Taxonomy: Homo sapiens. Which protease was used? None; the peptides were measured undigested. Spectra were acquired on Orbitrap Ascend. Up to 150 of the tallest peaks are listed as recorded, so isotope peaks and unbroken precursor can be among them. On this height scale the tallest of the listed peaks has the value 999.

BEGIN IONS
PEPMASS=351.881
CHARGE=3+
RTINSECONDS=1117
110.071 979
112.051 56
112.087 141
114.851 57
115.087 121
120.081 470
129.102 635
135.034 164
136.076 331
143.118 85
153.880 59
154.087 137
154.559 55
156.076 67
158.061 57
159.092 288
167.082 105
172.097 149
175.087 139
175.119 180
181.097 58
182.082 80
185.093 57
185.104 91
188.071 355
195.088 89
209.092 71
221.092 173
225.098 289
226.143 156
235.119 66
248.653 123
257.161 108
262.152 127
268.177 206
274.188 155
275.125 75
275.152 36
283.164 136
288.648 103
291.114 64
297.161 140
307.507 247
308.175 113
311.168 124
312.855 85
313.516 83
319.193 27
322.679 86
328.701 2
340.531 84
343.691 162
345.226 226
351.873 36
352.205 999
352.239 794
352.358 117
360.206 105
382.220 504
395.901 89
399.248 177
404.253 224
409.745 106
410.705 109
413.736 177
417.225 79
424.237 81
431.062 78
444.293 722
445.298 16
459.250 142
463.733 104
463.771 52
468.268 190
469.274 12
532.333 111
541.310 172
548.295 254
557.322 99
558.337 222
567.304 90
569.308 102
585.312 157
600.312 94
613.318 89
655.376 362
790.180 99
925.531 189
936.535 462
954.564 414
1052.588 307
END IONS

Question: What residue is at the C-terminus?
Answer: V, that is, valine.

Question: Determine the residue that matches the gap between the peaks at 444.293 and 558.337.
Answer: The observed gap, 114.044, agrees with the residue mass of asparagine (N), 114.043.

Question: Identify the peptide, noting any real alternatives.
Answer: KRNPNGIRV (prob. 99%)

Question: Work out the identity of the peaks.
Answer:
112.087,immonium R-NH3
248.653,b_4^2+
257.161,y_2-NH3
268.177,b_2-NH3
274.188,y_2
297.161,b_5-NH3^2+
382.220,b_3-NH3
399.248,b_3
444.293,y_4
445.298,y_4 M+1
541.310,y_5-NH3
558.337,y_5
925.531,y_8